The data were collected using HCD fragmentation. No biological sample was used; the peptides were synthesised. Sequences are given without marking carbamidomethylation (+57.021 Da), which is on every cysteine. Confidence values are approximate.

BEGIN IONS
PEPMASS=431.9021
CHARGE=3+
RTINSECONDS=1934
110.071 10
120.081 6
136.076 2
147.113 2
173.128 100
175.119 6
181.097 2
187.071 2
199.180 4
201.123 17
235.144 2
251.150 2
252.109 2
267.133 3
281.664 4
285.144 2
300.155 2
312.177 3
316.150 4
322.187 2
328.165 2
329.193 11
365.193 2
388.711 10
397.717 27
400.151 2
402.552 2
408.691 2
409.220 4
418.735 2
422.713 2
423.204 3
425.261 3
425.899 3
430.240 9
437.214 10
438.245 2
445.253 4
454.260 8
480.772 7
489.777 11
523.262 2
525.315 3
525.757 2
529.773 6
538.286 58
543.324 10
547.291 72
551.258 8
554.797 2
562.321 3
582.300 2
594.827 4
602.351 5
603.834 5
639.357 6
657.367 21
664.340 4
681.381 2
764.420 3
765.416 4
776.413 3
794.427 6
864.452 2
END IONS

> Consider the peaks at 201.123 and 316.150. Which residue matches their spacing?
The spacing comes out at 115.027. That corresponds to aspartate (D), residue mass 115.027.

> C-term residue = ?
Residue: arginine (R).

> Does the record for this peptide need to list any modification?
No, nothing to report.

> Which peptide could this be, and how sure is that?
SLDALHNITPGR - 0.99

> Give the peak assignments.
mz,ion
110.071,immonium H
173.128,a2
175.119,y1
187.071,int. DA
201.123,b2
251.150,int. LH
252.109,int. HN
300.155,int. LDA
316.150,b3
322.187,int. ALH
329.193,y3
365.193,y10^3
388.711,y7-H2O^2
397.717,y7^2
425.899,prec-H2O^3
430.240,y4
437.214,int. DALH
445.253,y8-H2O^2
454.260,y8^2
480.772,y9-H2O^2
489.777,y9^2
525.315,y5-H2O
538.286,y10-H2O^2
543.324,y5
547.291,y10^2
594.827,y11-H2O^2
603.834,y11^2
639.357,y6-H2O
657.367,y6
776.413,y7-H2O
794.427,y7
864.452,b8